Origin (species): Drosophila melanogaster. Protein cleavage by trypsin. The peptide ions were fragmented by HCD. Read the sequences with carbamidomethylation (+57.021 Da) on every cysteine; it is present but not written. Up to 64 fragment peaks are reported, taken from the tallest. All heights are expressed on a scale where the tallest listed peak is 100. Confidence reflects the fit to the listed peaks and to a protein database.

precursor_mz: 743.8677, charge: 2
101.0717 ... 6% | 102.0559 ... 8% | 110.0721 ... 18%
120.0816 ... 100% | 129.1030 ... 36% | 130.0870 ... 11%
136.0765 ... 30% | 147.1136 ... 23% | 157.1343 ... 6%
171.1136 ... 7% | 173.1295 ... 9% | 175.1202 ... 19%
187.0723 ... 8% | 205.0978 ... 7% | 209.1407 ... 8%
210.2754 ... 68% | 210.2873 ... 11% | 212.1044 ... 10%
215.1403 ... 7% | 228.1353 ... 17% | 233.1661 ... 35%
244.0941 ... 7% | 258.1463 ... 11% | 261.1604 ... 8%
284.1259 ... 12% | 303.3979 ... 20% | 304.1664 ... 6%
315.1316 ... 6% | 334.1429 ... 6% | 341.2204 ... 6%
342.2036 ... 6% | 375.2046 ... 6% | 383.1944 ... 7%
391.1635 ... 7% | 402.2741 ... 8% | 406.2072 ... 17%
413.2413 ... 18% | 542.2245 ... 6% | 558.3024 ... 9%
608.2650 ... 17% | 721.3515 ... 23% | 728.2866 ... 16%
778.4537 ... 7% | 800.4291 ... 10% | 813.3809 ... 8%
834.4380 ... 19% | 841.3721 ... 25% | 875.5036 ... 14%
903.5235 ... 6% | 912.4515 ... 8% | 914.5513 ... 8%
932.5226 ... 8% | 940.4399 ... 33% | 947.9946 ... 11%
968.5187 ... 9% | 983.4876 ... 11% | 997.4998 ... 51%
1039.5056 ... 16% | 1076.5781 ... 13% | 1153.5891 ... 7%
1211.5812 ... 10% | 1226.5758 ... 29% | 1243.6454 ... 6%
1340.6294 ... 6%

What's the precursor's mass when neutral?
Computed: 1485.721 Da. Method: (m/z − 1.00728) × 2.

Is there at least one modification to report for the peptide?
Negative.

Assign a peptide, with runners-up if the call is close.
GEFGVYLISDGSSR - 99%

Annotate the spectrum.
y1 175.1202, y4 406.2072, y6 608.2650, y7 721.3515, y8 834.4380, y9 997.4998, y11 1153.5891, b2 187.0723, b3 334.1429, b4 391.1635, FGV internal 304.1664, Imm-E 102.0559, Imm-F 120.0816, Imm-Y 136.0765

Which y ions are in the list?
y1, y4, y6, y7, y8, y9 and y11.

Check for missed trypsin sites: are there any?
None present.